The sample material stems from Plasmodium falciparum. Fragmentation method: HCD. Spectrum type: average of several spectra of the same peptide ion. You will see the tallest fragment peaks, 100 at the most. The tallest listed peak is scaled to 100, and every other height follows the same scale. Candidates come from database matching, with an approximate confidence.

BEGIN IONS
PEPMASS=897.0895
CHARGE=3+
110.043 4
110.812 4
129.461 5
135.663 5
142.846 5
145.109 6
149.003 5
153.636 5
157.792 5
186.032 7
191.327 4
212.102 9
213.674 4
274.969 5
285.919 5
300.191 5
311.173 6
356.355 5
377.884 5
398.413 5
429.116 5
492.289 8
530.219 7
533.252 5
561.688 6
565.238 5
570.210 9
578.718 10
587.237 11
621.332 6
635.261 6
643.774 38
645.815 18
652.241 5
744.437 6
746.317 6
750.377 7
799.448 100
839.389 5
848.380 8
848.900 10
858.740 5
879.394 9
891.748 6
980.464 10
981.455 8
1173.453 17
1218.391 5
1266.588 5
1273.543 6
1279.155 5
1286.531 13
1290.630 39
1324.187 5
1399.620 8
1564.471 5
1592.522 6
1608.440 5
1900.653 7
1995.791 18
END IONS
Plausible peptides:
#1 (+144.10)-NNDNNNNDNILPNVTEEESNK(+144.10), strong
Elemental formula: C102[13C]6H173N33[15N]2O45
Explained intensity: 27%
Residues the ladder does not order: N1-N9, P12-V14, S19-K21
Peaks accounted for: 492.289 y3, 621.332 y4, 311.173 y4²⁺, 750.377 y5, 879.394 y6, 980.464 y7, 1290.630 y10, 645.815 y10²⁺, 1173.453 b9, 1286.531 b10, 1399.620 b11, 145.109 intact tag, 981.455 y7 isotope